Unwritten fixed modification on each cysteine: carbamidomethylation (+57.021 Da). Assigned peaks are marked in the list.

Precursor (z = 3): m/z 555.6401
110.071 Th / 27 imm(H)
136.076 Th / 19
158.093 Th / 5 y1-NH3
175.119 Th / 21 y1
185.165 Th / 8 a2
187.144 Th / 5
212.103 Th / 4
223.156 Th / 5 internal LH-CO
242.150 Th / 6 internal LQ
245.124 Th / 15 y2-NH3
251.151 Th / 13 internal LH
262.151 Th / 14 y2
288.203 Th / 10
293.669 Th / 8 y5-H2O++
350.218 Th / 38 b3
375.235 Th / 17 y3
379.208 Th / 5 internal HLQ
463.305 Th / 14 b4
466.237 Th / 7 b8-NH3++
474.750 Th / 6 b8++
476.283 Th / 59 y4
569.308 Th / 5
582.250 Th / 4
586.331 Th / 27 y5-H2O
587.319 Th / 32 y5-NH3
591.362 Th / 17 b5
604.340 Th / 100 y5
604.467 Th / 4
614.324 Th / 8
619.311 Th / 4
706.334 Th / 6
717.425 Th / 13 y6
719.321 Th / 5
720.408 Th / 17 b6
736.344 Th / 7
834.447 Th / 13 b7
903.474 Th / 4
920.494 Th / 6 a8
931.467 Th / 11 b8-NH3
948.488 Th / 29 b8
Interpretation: VLHLQENNIQTISR
Estimated confidence: firm, 99%
PTMs: none
Theoretical neutral mass: 1663.9006 Da
Precursor mass error: -1.3 ppm
Share of listed intensity explained: 86%
Bonds covered: 11 of 13
Protein match: Leucine-rich repeat transmembrane protein FLRT2 (FLRT2, O43155)
Species: Homo sapiens

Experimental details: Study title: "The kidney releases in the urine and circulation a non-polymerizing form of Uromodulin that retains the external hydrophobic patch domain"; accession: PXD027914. Sample: Homo sapiens. Recorded for this sample: material: urine; method: Orbitrap Exploris 480, FAIMS 3 compensation voltages, 180 min gradient. For digestion, trypsin was used. Precursors were fragmented using HCD.